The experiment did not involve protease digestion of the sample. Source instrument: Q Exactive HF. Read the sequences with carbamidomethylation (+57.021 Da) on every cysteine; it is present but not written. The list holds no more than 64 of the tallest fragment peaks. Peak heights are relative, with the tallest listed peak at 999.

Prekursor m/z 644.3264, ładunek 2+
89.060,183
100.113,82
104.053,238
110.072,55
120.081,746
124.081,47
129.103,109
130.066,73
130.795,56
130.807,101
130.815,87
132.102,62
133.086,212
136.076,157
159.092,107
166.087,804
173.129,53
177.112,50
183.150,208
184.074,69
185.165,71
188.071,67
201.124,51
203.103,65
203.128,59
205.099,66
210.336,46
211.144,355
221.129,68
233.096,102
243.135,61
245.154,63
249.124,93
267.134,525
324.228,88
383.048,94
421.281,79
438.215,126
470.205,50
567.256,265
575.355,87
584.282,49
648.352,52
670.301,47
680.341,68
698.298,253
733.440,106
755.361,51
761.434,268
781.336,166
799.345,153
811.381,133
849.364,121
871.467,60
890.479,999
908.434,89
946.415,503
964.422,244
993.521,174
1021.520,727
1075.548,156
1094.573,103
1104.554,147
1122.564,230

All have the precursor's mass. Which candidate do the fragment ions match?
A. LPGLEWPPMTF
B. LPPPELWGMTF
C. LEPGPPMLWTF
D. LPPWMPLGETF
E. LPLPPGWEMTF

The answer is E.

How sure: confident, 99%
Peaks accounted for: y1 166.087; y2 267.134; y8 964.422; b2 211.144; b3 324.228; b4 421.281; b6 575.355; b7 761.434; b8 890.479; b9 1021.520; b10 1122.564; y2-H2O 249.124; y7-H2O 849.364; y8-H2O 946.415; b10-H2O 1104.554; a2 183.150; a7 733.440; a9 993.521; a10 1094.573; int MT-CO 205.099; int MT 233.096; int PPGW 438.215; int PGWE 470.205; int PPGWE 567.256; int PLPPGW 648.352; int PPGWEM 698.298; Imm-M 104.053; Imm-F 120.081; Imm-W 159.092